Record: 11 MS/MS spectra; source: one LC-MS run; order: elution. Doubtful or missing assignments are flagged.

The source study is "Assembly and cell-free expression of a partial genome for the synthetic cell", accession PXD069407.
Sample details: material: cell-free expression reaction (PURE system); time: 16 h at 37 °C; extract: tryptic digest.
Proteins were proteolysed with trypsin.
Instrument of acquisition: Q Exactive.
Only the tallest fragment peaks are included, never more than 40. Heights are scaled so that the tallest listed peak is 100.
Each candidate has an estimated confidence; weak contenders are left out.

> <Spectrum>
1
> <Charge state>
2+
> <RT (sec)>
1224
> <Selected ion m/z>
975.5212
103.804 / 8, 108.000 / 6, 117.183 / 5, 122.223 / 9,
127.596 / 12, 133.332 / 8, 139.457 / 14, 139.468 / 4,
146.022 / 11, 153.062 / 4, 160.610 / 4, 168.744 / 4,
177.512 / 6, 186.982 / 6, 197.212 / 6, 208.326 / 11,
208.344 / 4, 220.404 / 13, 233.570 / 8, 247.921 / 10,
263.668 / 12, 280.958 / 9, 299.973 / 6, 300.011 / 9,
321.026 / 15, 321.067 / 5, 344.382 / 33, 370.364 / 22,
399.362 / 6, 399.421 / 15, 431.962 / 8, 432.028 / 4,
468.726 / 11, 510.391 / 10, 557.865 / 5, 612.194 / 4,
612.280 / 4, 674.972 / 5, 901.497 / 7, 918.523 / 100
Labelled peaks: nothing assigned
Best hit: none found

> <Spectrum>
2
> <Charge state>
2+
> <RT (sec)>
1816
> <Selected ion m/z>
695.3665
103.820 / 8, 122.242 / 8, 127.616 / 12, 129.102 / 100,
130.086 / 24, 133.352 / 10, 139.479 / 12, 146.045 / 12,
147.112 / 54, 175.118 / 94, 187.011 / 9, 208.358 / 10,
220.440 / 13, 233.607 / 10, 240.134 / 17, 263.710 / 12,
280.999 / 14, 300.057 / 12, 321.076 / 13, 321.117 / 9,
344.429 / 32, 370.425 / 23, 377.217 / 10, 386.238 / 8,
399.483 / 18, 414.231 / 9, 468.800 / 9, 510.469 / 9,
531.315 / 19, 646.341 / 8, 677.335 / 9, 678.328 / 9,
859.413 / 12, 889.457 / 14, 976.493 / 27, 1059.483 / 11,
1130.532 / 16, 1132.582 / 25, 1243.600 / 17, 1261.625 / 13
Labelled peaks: 147.112: y1, 889.457: y8, 976.493: y9, 1261.625: y12, 414.231: b4, 1243.600: b12, 129.102: y1-H2O, 130.086: y1-NH3, 386.238: y3-H2O
Best hit: KVDASTGPETKEK [0.90]
Mods: none
Error: +2.7 ppm

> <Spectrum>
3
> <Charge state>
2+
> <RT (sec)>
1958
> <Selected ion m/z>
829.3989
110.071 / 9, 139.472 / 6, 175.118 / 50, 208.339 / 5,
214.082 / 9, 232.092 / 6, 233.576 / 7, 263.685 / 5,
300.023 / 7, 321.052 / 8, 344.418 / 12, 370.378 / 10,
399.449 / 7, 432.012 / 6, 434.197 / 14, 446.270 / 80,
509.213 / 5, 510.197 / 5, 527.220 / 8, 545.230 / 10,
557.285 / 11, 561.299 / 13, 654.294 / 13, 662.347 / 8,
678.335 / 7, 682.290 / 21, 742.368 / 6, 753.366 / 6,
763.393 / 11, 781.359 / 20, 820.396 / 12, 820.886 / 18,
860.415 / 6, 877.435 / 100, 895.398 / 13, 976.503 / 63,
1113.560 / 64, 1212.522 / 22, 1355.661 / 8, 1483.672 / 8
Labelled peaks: 175.118: y1, 446.270: y4, 561.299: y5, 662.347: y6, 763.393: y7, 877.435: y8, 976.503: y9, 1113.560: y10, 557.285: y10(2+), 1355.661: y13, 678.335: y13(2+), 742.368: y15(2+), 232.092: b3, 545.230: b7, 682.290: b8, 781.359: b9, 895.398: b10, 1212.522: b13, 1483.672: b16, 860.415: y8-NH3, 214.082: b3-H2O, 527.220: b7-H2O, 654.294: a8, 753.366: a9, 820.396: precursor-H2O(2+), 820.886: precursor-NH3(2+), 110.071: imm(H)
Best hit: SSGAGGQHVNTTDSAIR [0.99]
Mods: none
Error: +1.0 ppm

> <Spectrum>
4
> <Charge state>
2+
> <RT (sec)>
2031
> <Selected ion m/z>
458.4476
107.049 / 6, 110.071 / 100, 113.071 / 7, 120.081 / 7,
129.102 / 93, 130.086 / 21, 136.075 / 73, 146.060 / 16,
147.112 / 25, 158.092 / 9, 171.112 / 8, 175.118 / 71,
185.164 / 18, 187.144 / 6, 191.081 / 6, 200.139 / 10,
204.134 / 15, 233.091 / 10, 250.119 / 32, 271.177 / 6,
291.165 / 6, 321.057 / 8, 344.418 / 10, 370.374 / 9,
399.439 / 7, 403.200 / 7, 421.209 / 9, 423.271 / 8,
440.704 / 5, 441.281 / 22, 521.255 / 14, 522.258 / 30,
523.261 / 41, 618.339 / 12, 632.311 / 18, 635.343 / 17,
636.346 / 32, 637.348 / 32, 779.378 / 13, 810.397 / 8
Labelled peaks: nothing assigned
Best hit: unknown

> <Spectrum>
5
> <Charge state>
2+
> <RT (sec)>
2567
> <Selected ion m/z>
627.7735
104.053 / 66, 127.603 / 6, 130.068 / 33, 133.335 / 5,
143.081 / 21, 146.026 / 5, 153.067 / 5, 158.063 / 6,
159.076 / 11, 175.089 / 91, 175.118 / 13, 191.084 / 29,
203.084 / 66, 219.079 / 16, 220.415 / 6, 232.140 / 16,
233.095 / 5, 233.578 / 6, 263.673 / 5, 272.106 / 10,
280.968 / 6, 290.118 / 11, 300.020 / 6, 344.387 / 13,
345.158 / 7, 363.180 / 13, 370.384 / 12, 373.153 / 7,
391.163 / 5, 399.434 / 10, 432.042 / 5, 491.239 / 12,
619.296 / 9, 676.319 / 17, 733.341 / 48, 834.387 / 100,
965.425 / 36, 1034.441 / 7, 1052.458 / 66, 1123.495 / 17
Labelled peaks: nothing assigned
Best hit: not identified

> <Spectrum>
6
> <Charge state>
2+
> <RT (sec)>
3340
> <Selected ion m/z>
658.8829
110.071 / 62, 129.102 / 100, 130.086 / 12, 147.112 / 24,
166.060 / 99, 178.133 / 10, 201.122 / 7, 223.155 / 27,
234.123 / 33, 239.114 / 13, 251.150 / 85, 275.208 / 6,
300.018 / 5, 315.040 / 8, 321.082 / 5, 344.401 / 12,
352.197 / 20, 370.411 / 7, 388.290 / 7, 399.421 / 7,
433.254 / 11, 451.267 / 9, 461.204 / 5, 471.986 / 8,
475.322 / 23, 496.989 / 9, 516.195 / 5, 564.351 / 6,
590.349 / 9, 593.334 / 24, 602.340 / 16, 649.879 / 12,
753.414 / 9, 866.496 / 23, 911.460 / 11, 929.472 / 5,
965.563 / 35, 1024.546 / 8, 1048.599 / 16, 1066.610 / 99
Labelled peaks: 147.112: y1, 275.208: y2, 388.290: y3, 475.322: y4, 590.349: y5, 753.414: y6, 866.496: y7, 965.563: y8, 1066.610: y9, 602.340: y10(2+), 251.150: b2, 352.197: b3, 451.267: b4, 564.351: b5, 929.472: b8, 129.102: y1-H2O, 130.086: y1-NH3, 1048.599: y9-H2O, 593.334: y10-H2O(2+), 433.254: b4-H2O, 911.460: b8-H2O, 1024.546: b9-H2O, 223.155: a2, 649.879: precursor-H2O(2+), 201.122: int. TV, 239.114: int. HT, 110.071: imm(H)
Best hit: IHTVIYDSLKK [0.99]
Mods: none
Error: +1.0 ppm

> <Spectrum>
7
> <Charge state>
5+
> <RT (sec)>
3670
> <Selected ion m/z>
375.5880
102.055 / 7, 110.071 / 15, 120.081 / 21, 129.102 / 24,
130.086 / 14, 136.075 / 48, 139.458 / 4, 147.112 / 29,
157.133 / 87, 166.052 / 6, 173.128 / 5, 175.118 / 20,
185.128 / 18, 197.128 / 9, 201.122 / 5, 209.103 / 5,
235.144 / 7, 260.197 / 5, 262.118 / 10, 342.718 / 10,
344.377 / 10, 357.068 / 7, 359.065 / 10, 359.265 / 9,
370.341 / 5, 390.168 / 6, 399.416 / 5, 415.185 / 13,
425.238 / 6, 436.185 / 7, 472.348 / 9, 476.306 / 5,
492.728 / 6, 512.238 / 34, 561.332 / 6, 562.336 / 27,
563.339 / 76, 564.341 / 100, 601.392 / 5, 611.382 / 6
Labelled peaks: nothing assigned
Best hit: not identified

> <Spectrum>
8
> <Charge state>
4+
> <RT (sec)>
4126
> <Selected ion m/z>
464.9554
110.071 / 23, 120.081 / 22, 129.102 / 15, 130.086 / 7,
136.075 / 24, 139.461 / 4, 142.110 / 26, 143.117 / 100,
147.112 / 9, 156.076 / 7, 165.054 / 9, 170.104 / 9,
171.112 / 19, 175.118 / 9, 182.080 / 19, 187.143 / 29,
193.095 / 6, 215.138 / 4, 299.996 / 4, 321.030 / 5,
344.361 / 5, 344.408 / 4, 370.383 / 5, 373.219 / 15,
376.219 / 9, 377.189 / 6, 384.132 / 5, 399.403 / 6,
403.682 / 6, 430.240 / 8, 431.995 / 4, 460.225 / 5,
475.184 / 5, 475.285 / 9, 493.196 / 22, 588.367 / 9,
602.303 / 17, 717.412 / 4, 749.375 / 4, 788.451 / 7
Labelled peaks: 175.118: y1, 403.682: y7(2+), 120.081: imm(F)
Best hit: MVELVCFNDDDCAQVR [0.25]

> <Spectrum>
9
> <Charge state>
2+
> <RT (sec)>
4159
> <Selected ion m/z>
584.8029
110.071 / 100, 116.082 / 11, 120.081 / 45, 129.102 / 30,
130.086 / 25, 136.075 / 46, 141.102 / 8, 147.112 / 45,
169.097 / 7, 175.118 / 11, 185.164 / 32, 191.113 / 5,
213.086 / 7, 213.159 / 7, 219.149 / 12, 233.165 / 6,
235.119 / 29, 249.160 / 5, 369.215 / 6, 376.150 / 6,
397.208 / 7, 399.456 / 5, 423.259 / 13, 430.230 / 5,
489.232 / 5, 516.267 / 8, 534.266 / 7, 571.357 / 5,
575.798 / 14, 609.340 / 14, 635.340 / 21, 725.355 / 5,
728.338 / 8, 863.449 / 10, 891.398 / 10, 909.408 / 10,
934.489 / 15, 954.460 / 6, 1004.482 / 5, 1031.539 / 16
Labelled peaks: 147.112: y1, 934.489: y7, 1031.539: y8, 235.119: b2, 129.102: y1-H2O, 130.086: y1-NH3, 1004.482: b8-H2O, 575.798: precursor-H2O(2+), 110.071: imm(H), 120.081: imm(F)
Best hit: HPTM[Oxidation]RVFHK [0.40]

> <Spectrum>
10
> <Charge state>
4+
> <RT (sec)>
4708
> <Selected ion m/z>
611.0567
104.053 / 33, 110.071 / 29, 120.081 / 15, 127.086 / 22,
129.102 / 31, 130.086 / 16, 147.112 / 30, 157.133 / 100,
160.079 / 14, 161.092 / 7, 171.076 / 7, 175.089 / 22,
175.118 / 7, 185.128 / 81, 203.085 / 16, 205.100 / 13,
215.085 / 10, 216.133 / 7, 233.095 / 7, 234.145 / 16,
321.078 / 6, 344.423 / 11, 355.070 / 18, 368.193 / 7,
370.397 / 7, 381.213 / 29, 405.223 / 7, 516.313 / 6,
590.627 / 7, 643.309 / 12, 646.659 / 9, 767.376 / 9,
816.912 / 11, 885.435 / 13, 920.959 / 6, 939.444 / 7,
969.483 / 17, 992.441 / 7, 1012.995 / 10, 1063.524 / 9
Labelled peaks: 147.112: y1, 234.145: y2, 381.213: y3, 643.309: y5, 992.441: y8, 767.376: y13(2+), 816.912: y14(2+), 885.435: y15(2+), 590.627: y15(3+), 920.959: y16(2+), 969.483: y17(2+), 646.659: y17(3+), 1012.995: y18(2+), 1063.524: y19(2+), 185.128: b2, 129.102: y1-H2O, 130.086: y1-NH3, 216.133: y2-H2O, 157.133: a2, 175.089: int. AM-CO, 203.085: int. AM, 205.100: int. MT-CO, 215.085: int. MT-H2O, 233.095: int. MT, 405.223: int. PAHV, 104.053: imm(M), 110.071: imm(H), 120.081: imm(F)
Best hit: IAMTSPAHVTGINRPHDFDFSK [0.99]
Mods: none
Error: +0.8 ppm

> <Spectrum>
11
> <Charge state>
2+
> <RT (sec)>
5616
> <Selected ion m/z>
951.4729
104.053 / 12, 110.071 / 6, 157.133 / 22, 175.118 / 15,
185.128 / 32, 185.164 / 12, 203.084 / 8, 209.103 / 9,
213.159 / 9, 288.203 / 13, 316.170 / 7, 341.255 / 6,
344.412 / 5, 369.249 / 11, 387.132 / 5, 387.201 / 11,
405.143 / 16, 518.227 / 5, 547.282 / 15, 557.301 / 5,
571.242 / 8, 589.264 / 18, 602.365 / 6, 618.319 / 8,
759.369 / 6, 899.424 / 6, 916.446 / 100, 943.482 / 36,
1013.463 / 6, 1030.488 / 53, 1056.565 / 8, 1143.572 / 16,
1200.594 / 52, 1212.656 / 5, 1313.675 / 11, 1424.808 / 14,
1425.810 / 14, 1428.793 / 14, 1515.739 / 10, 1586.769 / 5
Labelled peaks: 175.118: y1, 288.203: y2, 547.282: y5, 618.319: y6, 916.446: y9, 1030.488: y10, 1143.572: y11, 1200.594: y12, 1313.675: y13, 1515.739: y15, 1586.769: y16, 185.128: b2, 316.170: b3, 387.201: b4, 589.264: b6, 759.369: b8, 899.424: y9-NH3, 1013.463: y10-NH3, 157.133: a2, 203.084: int. MA, 405.143: int. MASD, 104.053: imm(M)
Best hit: AIMASDLGLNPNSAGSDIR [0.99]
Mods: none
Error: -0.0 ppm